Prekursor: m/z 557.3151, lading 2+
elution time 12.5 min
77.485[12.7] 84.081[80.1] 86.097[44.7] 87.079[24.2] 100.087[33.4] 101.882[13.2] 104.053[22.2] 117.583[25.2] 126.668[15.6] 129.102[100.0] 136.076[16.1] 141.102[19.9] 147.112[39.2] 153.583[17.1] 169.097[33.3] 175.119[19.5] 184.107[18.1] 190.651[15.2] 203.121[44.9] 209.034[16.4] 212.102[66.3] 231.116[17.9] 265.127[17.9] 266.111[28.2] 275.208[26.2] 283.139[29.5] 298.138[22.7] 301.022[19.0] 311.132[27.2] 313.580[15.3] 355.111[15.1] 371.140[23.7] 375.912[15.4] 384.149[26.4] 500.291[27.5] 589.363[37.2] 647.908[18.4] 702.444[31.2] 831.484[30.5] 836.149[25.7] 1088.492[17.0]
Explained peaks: immonium K-NH3 at 84.081 | immonium L/I at 86.097 | y1-H2O at 129.102 | y1 at 147.112 | a2 at 184.107 | b2 at 212.102 | b3-H2O at 265.127 | b3-NH3 at 266.111 | y2 at 275.208 | b3 at 283.139 | int. PAE at 298.138 | y10++ at 500.291 | y6 at 589.363 | y7 at 702.444 | y8 at 831.484
Potential peptides:
  NPAEIGSAVKK - 0.99
Molecular formula: C48H84N14O16 | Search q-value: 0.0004 | From protein: Succinate--CoA ligase [ADP-forming] subunit alpha (sucD, A0A0K2G850) | Protein's organism: Nitrospira moscoviensis | Order not fixed by the main ion series: G6-V9

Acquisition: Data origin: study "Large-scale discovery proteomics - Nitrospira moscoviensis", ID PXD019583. The sample was sourced from Nitrospira moscoviensis. Sample details: run type: fraction series; strain: M-1; genome: NZ_CP011801.1; material: cells; medium: NOB mineral salts medium with nitrite; setting: membrane bioreactor, steady state; extract: soluble protein fraction, high pH reversed-phase fractionated; fraction: high pH fraction 3. Digested with trypsin. The instrument in this experiment was Q Exactive.